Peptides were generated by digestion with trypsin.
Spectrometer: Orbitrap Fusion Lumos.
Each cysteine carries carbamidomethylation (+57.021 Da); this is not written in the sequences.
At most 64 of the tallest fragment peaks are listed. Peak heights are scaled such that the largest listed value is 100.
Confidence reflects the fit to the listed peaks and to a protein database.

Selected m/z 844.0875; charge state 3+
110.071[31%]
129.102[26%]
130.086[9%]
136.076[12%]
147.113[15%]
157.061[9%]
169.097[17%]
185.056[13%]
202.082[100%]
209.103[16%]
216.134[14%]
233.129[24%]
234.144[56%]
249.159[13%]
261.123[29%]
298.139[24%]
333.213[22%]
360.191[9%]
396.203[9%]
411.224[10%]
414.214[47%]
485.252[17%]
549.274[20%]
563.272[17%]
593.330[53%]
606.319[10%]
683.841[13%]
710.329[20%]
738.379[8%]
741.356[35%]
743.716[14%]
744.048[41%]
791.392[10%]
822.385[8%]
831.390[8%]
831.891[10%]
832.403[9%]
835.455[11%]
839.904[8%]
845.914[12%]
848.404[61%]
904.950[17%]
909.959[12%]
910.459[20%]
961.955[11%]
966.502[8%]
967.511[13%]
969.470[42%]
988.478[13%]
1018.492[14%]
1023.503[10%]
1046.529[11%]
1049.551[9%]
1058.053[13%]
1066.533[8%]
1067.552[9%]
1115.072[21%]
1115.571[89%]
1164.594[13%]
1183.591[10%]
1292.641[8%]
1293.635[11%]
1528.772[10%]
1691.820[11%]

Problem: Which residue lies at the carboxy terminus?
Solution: Lysine (K)

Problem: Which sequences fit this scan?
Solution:
* LYHAHTHQHLQDVDIEPYVSK, probability 99%

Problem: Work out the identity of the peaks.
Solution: {"immonium H": 110.071, "y1-H2O": 129.102, "y1-NH3": 130.086, "immonium Y": 136.076, "y1": 147.113, "int. HA": 209.103, "y2-H2O": 216.134, "int. PY-CO": 233.129, "y2": 234.144, "a2": 249.159, "int. PY": 261.123, "y3": 333.213, "int. PYV": 360.191, "b3-H2O": 396.203, "b3": 414.214, "b4": 485.252, "b9++": 563.272, "y5": 593.330, "b11++": 683.841, "b12++": 741.356, "y7": 835.455, "b14++": 848.404, "b15++": 904.950, "b16++": 969.470, "b8": 988.478, "y17++": 1023.503, "y9": 1049.551, "y10": 1164.594, "y11": 1292.641, "y11 isotope": 1293.635}

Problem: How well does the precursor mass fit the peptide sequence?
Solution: Theory gives m/z 844.0873; the error is then +0.2 ppm.